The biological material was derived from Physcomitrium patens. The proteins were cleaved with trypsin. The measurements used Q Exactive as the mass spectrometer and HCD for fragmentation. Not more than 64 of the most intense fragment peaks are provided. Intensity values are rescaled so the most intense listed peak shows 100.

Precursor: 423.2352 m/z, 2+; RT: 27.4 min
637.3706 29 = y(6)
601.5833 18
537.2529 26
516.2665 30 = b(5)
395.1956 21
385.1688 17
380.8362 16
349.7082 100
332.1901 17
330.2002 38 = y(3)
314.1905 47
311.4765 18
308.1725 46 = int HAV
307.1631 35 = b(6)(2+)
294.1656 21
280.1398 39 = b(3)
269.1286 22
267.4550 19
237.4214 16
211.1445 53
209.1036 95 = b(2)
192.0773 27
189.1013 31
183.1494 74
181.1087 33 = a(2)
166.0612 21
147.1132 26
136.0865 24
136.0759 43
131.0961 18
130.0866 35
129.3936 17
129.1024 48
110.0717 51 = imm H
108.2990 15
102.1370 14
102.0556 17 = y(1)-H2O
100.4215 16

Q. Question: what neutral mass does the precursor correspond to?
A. The neutral mass is 844.456 Da, from (m/z − 1.00728) × 2.

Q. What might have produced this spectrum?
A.
* AHAVHPIT - good, 90%